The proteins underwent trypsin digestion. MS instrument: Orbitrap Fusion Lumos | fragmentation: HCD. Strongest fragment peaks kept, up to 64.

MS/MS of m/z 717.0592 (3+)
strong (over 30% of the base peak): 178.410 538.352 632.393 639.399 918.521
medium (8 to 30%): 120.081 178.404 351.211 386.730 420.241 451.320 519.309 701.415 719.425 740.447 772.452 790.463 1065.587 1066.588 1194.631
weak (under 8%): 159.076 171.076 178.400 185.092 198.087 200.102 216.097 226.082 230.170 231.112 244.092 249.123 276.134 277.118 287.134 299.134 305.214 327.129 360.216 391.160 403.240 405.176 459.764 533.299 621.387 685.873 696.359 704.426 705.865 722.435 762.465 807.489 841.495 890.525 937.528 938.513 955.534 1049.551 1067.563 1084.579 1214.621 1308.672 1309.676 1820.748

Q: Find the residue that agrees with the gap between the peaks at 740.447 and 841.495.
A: The peaks are 101.048 apart, matching threonine (T) with residue mass 101.048.

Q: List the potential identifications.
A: (+304.21)-DVISAQFENTTTSK(+304.21), high

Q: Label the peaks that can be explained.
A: 451.320 (y1); 538.352 (y2); 639.399 (y3); 740.447 (y4); 841.495 (y5); 955.534 (y6); 1084.579 (y7); 420.241 (b1); 519.309 (b2); 632.393 (b3); 719.425 (b4); 790.463 (b5); 918.521 (b6); 1065.587 (b7); 1194.631 (b8); 1308.672 (b9); 621.387 (y3-H2O); 722.435 (y4-H2O); 937.528 (y6-H2O); 938.513 (y6-NH3); 1067.563 (y7-NH3); 1214.621 (y8-NH3); 701.415 (b4-H2O); 772.452 (b5-H2O); 762.465 (a5); 890.525 (a6); 159.076 (int(SA)); 198.087 (int(NT-H2O)); 200.102 (int(AQ)); 216.097 (int(NT)); 226.082 (int(EN-H2O)); 244.092 (int(EN)); 249.123 (int(FE-CO)); 276.134 (int(QF)); 277.118 (int(FE)); 287.134 (int(SAQ)); 391.160 (int(FEN)); 405.176 (int(QFE)); 120.081 (imm F); 305.214 (intact tag); 1066.588 (b7 13C); 1309.676 (b9 13C)

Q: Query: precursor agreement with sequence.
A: From the calculated m/z, 717.0593, an error of -0.1 ppm follows.

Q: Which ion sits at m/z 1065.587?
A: m/z 1065.587 corresponds to b7, i.e. the first 7 residues (DVISAQF), charge 1+.

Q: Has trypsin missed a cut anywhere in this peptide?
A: Missed sites: 0.